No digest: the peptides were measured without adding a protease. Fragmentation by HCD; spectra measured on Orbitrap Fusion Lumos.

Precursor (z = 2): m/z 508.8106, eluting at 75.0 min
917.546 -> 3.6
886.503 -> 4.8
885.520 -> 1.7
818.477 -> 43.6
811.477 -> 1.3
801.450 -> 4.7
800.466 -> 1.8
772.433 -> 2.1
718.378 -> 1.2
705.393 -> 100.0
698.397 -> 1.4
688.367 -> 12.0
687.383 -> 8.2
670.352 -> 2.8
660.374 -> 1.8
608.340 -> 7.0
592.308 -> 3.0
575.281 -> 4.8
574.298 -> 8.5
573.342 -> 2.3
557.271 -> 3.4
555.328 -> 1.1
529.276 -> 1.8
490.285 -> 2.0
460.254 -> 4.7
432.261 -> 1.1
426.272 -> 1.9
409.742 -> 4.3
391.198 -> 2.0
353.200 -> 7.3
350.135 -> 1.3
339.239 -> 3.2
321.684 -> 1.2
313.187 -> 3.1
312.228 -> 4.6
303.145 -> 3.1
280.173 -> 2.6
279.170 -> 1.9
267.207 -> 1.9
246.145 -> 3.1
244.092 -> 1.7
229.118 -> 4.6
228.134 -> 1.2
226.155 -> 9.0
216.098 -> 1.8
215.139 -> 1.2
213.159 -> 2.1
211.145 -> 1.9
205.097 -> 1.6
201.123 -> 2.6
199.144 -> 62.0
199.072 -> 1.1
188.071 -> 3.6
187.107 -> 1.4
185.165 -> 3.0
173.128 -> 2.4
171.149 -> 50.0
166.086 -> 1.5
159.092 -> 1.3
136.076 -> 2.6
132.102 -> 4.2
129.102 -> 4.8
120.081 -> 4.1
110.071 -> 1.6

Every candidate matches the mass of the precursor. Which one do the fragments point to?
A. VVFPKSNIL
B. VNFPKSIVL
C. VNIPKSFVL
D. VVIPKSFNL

Option D, VVIPKSFNL. How many b and y ions does each candidate match? 7 for A, 3 for B, 3 for C and 11 for D.

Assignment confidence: high, 99%
Interpreted peaks:
705.39  y6
199.14  b2
171.15  a2
818.48  y7
688.37  y6-NH3
226.16  PK internal
574.30  PKSFN internal
687.38  y6-H2O
353.20  y6++
608.34  y5
460.25  PKSF internal
801.45  y7-NH3
312.23  b3
229.12  y2-NH3
409.74  y7++
132.10  y1
120.08  F immonium
917.55  y8
339.24  IPK internal
313.19  PKS internal
246.15  y2
185.17  VI-CO internal
213.16  VI internal
211.15  IP internal
426.27  IPKS internal
800.47  y7-H2O
885.52  b8
228.13  y2-H2O